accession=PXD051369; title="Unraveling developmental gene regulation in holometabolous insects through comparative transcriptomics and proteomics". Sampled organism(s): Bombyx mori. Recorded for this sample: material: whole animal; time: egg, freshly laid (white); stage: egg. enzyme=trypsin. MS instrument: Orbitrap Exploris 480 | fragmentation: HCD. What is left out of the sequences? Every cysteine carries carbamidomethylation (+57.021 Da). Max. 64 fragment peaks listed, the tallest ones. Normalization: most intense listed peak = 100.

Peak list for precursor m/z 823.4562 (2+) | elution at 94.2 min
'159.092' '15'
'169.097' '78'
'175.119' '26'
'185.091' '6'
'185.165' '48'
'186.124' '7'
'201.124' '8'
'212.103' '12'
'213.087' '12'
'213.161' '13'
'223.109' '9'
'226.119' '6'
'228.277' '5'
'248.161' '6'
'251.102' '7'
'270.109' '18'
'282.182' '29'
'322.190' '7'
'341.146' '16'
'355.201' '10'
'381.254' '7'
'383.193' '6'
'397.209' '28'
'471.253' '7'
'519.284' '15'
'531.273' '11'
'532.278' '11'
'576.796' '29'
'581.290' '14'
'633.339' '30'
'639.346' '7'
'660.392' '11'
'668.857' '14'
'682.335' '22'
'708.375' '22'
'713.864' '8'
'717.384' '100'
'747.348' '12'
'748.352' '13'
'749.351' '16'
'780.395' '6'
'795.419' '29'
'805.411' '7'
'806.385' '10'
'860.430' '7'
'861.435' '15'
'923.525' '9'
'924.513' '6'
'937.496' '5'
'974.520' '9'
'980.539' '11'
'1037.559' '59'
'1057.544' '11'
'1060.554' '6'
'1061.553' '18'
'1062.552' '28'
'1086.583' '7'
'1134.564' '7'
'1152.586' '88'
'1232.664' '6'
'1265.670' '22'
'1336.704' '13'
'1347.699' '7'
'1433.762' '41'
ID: unknown
Precursor neutral mass: 1644.898 Da